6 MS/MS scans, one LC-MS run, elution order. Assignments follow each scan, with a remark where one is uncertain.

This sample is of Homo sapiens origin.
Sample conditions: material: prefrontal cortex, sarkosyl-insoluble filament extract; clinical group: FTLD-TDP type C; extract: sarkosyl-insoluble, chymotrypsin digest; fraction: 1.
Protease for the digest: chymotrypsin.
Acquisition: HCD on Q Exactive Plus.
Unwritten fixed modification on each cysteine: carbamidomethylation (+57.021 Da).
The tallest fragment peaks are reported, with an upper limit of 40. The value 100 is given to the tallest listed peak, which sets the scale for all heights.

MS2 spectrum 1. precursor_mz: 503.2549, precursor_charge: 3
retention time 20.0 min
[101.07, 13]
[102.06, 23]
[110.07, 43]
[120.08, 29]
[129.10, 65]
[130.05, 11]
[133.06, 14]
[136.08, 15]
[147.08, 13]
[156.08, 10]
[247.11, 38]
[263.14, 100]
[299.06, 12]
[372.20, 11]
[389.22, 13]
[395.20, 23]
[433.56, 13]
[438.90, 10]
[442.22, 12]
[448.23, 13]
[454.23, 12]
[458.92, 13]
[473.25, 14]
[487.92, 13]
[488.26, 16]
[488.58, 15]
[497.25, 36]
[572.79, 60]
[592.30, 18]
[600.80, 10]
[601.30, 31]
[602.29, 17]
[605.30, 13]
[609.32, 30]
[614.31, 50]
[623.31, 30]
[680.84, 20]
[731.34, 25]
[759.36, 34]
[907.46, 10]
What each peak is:
| m/z | ion |
|---|---|
| 263.14 | y2 |
| 389.22 | y6++ |
| 372.20 | b3 |
| 473.25 | b4 |
| 602.29 | b5 |
| 731.34 | b6 |
| 572.79 | b9++ |
| 623.31 | b10++ |
| 614.31 | b10-H2O++ |
| 497.25 | precursor-H2O+++ |
| 101.07 | Imm-Q |
| 102.06 | Imm-E |
| 120.08 | Imm-F |
Candidates:
#1 RSQTEEERKTPF, probability 99%
Protein match: Na(+)/citrate cotransporter (SLC13A5, Q86YT5)

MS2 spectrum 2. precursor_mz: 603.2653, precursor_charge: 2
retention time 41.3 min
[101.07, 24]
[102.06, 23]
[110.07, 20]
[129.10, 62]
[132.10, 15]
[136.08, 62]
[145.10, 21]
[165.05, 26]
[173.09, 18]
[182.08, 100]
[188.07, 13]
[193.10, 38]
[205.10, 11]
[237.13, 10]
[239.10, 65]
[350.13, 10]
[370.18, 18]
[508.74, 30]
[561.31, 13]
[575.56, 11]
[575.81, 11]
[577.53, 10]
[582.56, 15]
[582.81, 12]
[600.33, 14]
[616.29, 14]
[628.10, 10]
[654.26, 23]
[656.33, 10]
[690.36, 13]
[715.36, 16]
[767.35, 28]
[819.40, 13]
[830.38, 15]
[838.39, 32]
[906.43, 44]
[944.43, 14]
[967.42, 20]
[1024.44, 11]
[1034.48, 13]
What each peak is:
| m/z | ion |
|---|---|
| 182.08 | y1 |
| 239.10 | y2 |
| 654.26 | b5 |
| 767.35 | b6 |
| 838.39 | b7 |
| 967.42 | b8 |
| 1024.44 | b9 |
| 350.13 | y3-H2O |
| 101.07 | Imm-Q |
| 102.06 | Imm-E |
| 110.07 | Imm-H |
| 136.08 | Imm-Y |
Candidates:
#1 LQDHCLAEGY, probability 99%
Protein match: NF-kappa-B-repressing factor (NKRF, O15226)

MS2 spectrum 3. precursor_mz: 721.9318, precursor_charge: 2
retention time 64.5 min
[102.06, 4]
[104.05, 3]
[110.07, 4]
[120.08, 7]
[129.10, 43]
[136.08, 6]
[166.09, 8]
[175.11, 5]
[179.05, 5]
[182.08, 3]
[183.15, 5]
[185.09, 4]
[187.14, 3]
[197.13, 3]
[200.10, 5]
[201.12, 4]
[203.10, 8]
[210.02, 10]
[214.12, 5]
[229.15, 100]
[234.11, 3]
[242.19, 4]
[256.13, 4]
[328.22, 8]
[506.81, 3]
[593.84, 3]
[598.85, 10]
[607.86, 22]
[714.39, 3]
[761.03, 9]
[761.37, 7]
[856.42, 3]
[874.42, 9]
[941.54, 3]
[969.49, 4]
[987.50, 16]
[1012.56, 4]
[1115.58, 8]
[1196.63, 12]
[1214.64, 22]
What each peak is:
| m/z | ion |
|---|---|
| 229.15 | y2 |
| 328.22 | y3 |
| 203.10 | b2 |
| 607.86 | b13++ |
| 185.09 | b2-H2O |
| 256.13 | b3-H2O |
| 598.85 | b13-H2O++ |
| 175.11 | a2 |
| 197.13 | int(VP) |
| 201.12 | int(TV) |
| 242.19 | int(IK) |
Candidates:
#1 TTAGGTKGTVIKVPL, probability 60%

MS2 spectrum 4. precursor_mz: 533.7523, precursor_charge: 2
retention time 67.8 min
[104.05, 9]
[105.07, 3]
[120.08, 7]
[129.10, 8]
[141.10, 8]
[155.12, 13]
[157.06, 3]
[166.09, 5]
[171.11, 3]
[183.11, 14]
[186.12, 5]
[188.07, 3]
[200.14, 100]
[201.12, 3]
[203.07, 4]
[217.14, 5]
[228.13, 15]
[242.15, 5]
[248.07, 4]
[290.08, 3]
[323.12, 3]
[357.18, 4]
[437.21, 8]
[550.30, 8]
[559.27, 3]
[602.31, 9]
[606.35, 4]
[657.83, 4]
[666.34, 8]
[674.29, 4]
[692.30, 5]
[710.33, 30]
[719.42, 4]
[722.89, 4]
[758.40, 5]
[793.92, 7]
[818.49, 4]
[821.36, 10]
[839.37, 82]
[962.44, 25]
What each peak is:
| m/z | ion |
|---|---|
| 166.09 | y1 |
| 437.21 | y3 |
| 550.30 | y4 |
| 710.33 | y5 |
| 839.37 | y6 |
| 228.13 | b2 |
| 357.18 | b3 |
| 821.36 | y6-H2O |
| 200.14 | a2 |
| 290.08 | int(EC) |
| 559.27 | int(ECLR) |
| 120.08 | Imm-F |
Candidates:
#1 NIECLRDF, probability 99%
Protein match: AP-2 complex subunit alpha-1 (AP2A1, O95782)

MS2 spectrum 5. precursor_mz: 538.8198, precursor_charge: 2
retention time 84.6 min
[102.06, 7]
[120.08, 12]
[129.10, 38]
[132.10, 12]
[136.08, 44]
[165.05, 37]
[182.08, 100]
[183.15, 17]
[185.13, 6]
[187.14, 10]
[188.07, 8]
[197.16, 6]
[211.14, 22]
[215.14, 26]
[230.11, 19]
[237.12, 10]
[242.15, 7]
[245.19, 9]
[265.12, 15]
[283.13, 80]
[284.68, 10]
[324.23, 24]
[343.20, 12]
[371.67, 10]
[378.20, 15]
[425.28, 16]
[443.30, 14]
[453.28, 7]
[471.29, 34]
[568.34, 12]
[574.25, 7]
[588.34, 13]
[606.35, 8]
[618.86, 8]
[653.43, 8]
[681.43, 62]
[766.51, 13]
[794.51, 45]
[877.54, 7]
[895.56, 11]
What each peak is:
| m/z | ion |
|---|---|
| 182.08 | y1 |
| 283.13 | y2 |
| 606.35 | y5 |
| 471.29 | b4 |
| 568.34 | b5 |
| 284.68 | b5++ |
| 681.43 | b6 |
| 794.51 | b7 |
| 895.56 | b8 |
| 265.12 | y2-H2O |
| 378.20 | y3-H2O |
| 588.34 | y5-H2O |
| 453.28 | b4-H2O |
| 877.54 | b8-H2O |
| 443.30 | a4 |
| 653.43 | a6 |
| 766.51 | a7 |
| 183.15 | int(IP-CO) |
| 187.14 | int(LT-CO) |
| 211.14 | int(IP) |
| 215.14 | int(LT) |
| 230.11 | int(TQ) |
| 242.15 | int(QI) |
| 324.23 | int(IPI) |
| 343.20 | int(TQI) |
| 425.28 | int(PILT) |
| 136.08 | Imm-Y |
Candidates:
#1 KTQIPILTY, probability 99%
Protein match: D-glutamate cyclase, mitochondrial (DGLUCY, Q7Z3D6)

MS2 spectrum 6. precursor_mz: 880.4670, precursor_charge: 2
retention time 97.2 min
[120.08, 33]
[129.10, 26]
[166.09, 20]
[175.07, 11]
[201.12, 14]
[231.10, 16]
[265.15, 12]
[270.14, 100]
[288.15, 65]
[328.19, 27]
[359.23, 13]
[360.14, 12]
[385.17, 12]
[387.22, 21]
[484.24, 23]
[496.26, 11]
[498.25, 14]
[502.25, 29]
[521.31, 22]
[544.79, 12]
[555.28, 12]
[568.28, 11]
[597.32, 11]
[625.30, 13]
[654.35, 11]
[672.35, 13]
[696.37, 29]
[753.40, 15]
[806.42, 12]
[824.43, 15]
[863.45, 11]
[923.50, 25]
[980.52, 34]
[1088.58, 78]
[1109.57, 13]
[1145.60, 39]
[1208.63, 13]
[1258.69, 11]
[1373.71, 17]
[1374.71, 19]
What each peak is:
| m/z | ion |
|---|---|
| 166.09 | y1 |
| 265.15 | y2 |
| 521.31 | y4 |
| 1088.58 | y9 |
| 544.79 | y9++ |
| 1145.60 | y10 |
| 1258.69 | y11 |
| 1373.71 | y12 |
| 175.07 | b2 |
| 288.15 | b3 |
| 387.22 | b4 |
| 502.25 | b5 |
| 672.35 | b7 |
| 270.14 | b3-H2O |
| 484.24 | b5-H2O |
| 597.32 | b6-H2O |
| 654.35 | b7-H2O |
| 359.23 | a4 |
| 201.12 | int(SL) |
| 328.19 | int(LVD) |
| 568.28 | int(PPLME) |
| 696.37 | int(PPLMEK) |
| 120.08 | Imm-F |
| 1374.71 | y12 13C |
Candidates:
#1 SSLVDLGPPLMEKQVF, probability 99%
Protein match: Sickle tail protein homolog (KIAA1217, Q5T5P2)